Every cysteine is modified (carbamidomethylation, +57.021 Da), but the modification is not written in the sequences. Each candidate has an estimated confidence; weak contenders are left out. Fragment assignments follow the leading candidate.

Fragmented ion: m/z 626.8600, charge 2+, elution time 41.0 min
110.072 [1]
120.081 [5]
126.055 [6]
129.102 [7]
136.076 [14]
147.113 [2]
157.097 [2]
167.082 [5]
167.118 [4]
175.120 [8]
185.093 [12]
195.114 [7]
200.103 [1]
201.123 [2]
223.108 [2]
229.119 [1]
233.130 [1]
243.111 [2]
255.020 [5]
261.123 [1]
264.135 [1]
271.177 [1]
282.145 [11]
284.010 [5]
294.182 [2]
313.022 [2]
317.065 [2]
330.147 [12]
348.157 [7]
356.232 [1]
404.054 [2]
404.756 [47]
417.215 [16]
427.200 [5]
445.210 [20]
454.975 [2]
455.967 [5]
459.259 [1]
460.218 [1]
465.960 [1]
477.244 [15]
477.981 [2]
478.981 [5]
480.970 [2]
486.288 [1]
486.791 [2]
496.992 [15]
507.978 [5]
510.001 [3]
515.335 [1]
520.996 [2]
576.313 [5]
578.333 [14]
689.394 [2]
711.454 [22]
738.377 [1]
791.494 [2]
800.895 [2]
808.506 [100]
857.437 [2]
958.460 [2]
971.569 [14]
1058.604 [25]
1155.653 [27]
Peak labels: 175.120 y1, 515.335 y4, 711.454 y6, 356.232 y6(2+), 808.506 y7, 404.756 y7(2+), 971.569 y8, 486.288 y8(2+), 1058.604 y9, 1155.653 y10, 578.333 y10(2+), 195.114 b2, 282.145 b3, 445.210 b4, 738.377 b7, 271.177 y2-NH3, 264.135 b3-H2O, 427.200 b4-H2O, 167.118 a2, 417.215 a4, 157.097 int PS-CO, 167.082 int PS-H2O, 185.093 int PS, 233.130 int YP-CO, 261.123 int YP, 294.182 int PPV, 330.147 int PSY-H2O, 348.157 int PSY, 136.076 imm. Y
Suggested sequence: PPSYPPVQVIR (secure)
Modified residues: none
Molecular formula: C59H93N15O15
Precursor mass error: +6.3 ppm
Intensity explained: 76%
Backbone bonds with an ion: 7 of 10
Source protein: Transmembrane protein 44 (TMEM44, Q2T9K0)
Position in protein: 410-420
Taxon: Homo sapiens
Measured neutral mass: 1251.705 Da

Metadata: Organism of origin: Homo sapiens. The fragments were produced by HCD.